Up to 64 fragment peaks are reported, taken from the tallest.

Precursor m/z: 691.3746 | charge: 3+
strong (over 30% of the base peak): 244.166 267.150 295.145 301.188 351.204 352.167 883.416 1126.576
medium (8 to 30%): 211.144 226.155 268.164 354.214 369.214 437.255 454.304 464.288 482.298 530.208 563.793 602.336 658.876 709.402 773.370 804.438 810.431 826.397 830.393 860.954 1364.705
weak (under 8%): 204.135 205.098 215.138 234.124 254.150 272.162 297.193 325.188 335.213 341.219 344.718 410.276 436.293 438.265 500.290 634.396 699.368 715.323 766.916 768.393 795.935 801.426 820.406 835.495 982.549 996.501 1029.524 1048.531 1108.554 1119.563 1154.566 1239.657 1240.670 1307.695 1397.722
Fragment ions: 205.098 -> int(FG); 211.144 -> int(LP); 215.138 -> int(TI); 226.155 -> y2-H2O; 244.166 -> y2; 254.150 -> int(LGT-H2O); 267.150 -> a2; 268.164 -> int(GLP); 272.162 -> int(LGT); 295.145 -> b2; 352.167 -> b3; 354.214 -> int(PAK(cam)); 369.214 -> int(PLGT); 482.298 -> int(PLGTI); 530.208 -> int(PSTED); 563.793 -> y10(2+); 699.368 -> y13(2+); 773.370 -> y7; 804.438 -> y15(2+); 1029.524 -> y9; 1126.576 -> y10; 1239.657 -> y11; 1240.670 -> y11 13C; 1397.722 -> y13
ID: FFGLPLGTIPAK(cam)PSTEDPK
Conf.: 35%
Competing matches: FFGLPLGTIPAKPSTED(cam)PK (prob. 15%); FFGLPLGTIPAKPSTE(cam)DPK (prob. 15%)
Measured neutral mass: 2071.102 Da

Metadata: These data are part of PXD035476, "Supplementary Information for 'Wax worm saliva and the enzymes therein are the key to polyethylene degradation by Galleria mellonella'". Species: Galleria mellonella. Recorded for this sample: material: saliva; time: larva; medium: beeswax. Proteins were subjected to digestion with trypsin. Instrument of acquisition: Q Exactive HF.